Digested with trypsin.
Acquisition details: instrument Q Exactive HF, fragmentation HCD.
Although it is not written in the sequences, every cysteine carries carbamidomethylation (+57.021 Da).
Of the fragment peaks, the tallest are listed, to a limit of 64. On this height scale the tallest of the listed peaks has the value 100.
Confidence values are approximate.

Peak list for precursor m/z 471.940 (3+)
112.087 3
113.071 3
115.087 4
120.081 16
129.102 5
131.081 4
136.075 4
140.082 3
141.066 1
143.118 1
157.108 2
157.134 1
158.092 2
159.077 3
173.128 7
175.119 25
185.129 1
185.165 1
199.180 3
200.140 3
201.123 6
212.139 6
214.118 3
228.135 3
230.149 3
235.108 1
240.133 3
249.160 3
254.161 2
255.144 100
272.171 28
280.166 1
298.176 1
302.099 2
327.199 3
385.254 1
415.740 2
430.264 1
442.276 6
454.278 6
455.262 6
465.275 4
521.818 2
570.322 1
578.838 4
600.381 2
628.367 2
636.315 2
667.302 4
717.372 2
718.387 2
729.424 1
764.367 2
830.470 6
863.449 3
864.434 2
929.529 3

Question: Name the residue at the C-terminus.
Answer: R (arginine).

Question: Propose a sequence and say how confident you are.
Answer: GTVNLVTEKPVTR [99%]

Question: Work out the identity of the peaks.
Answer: 175.12 [y(1)]; 600.38 [y(5)]; 729.42 [y(6)]; 830.47 [y(7)]; 415.74 [y(7) 2+]; 929.53 [y(8)]; 465.28 [y(8) 2+]; 521.82 [y(9) 2+]; 578.84 [y(10) 2+]; 628.37 [y(11) 2+]; 159.08 [b(2)]; 157.11 [y(1)-H2O]; 158.09 [y(1)-NH3]; 454.28 [y(4)-H2O]; 455.26 [y(4)-NH3]; 228.14 [y(4)-NH3 2+]; 570.32 [y(10)-NH3 2+]; 141.07 [b(2)-H2O]; 240.13 [b(3)-H2O]; 131.08 [a(2)]; 230.15 [a(3)]; 280.17 [int(PVT-H2O)]; 298.18 [int(PVT)]; 327.20 [int(VNL)]; 112.09 [immonium R-NH3]

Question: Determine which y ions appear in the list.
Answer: y1, y5, y6, y7, y8, y9, y10 and y11.

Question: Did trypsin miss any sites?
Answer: No, none.